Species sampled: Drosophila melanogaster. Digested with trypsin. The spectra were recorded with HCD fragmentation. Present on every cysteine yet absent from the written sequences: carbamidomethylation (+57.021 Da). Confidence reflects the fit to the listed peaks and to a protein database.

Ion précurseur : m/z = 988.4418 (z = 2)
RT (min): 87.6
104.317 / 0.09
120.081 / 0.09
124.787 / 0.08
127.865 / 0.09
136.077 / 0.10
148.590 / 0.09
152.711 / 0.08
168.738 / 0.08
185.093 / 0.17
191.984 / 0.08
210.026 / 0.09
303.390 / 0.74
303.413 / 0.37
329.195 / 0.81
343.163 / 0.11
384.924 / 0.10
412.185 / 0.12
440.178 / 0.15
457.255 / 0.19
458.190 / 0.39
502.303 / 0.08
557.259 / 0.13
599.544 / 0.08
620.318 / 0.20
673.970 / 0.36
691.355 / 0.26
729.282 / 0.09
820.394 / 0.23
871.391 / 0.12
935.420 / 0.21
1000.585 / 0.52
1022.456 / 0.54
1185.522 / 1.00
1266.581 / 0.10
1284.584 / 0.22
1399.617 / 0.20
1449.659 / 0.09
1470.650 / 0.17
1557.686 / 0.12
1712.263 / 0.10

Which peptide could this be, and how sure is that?
FSPSSADVYSDEAYQPGR
Probability: 99%

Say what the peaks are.
120.081 imm F, 136.077 imm Y, 185.093 SP internal, 329.195 y3, 343.163 PSSA internal, 457.255 y4, 458.190 PSSAD internal, 557.259 PSSADV internal, 620.318 y5, 691.355 y6, 820.394 y7, 871.391 y16^2, 935.420 y8, 1022.456 y9, 1185.522 y10, 1266.581 y11-H2O, 1284.584 y11, 1399.617 y12, 1470.650 y13, 1557.686 y14